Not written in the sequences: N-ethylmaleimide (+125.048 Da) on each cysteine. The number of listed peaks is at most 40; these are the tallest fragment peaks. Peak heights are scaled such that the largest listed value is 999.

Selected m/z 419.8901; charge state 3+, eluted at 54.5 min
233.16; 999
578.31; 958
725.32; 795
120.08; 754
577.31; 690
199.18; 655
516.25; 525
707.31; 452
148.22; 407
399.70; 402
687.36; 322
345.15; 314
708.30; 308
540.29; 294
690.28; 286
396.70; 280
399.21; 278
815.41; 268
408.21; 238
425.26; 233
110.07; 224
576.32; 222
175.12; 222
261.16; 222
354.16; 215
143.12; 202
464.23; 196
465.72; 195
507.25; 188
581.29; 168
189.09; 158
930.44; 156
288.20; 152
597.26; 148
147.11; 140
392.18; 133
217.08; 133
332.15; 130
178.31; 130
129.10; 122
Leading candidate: LITDQFDHLR 99%
PTMs: none
Theoretical neutral mass: 1256.6513 Da
Precursor mass error: -2.3 ppm
Matched intensity: 40%
Bonds covered: 8 of 9
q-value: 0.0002
Precursor neutral mass: 1256.648 Da
Order not shown by the fragments: none
Interpreted peaks:
* 110.07 = immonium H
* 120.08 = immonium F
* 175.12 = y1
* 199.18 = a2
* 288.20 = y2
* 399.21 = y6-18(2+)
* 399.70 = y6-17(2+)
* 408.21 = y6(2+)
* 425.26 = y3
* 465.72 = y7(2+)
* 507.25 = y8-18(2+)
* 516.25 = y8(2+)
* 540.29 = y4
* 687.36 = y5
* 815.41 = y6
* 930.44 = y7

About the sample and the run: Organisms in this study: Yarrowia lipolytica and Rhodotorula toruloides. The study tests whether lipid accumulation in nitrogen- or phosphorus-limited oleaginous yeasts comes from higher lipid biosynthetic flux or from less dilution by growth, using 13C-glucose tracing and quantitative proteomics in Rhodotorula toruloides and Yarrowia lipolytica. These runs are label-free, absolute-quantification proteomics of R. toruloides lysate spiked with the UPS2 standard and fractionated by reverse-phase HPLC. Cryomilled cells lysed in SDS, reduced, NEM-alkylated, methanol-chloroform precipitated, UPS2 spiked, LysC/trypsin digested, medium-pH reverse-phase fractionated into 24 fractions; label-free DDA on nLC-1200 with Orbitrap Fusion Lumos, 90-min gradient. Sample conditions: strain: IFO0880; material: cells; method: label-free data-dependent acquisition, Orbitrap Fusion Lumos. Cleaved with trypsin. Fragmentation was carried out by HCD.